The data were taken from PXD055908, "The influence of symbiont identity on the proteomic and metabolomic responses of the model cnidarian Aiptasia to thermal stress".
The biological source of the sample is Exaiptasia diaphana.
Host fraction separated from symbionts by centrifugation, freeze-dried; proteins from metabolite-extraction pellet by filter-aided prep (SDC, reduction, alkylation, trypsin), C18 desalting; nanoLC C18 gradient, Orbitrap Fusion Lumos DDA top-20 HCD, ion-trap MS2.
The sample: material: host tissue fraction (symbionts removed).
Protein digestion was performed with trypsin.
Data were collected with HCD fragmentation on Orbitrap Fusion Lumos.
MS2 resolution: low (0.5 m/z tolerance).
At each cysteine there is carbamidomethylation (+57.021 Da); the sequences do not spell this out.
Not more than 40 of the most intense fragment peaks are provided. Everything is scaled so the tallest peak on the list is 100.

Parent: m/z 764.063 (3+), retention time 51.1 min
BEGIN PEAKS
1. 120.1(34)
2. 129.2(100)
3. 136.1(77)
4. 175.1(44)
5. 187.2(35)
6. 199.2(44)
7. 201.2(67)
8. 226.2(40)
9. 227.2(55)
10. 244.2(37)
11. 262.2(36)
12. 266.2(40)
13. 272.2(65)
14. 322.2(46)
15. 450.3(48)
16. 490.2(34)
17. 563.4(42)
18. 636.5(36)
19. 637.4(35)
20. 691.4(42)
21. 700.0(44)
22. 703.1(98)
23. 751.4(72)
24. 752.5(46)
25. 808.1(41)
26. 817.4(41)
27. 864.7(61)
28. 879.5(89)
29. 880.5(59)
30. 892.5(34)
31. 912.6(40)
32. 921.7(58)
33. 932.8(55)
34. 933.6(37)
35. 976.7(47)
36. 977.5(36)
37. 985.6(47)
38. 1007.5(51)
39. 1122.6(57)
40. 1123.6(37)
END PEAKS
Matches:
1. LAHQILTDYLDKQNFEVSR (secure)
Modified residues: none | Chemical formula: C102H160N28O32 | Calculated mass: 2289.1753 Da | Bonds covered: 12 of 18 | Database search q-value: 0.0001 | Neutral mass: 2289.167 Da
Peaks accounted for: imm. F (120.1), imm. Y (136.1), y(1) (175.1), y(2) (262.2), b(3) (322.2), b(4) (450.3), y(4) (490.2), b(5) (563.4), y(11)^2 (700.0), y(6) (751.4), y(6) isotope (752.5), y(13)^2 (808.1), y(14)^2 (864.7), y(7) (879.5), y(7) isotope (880.5), b(8) (892.5), y(8) (1007.5), y(9) (1122.6), y(9) isotope (1123.6)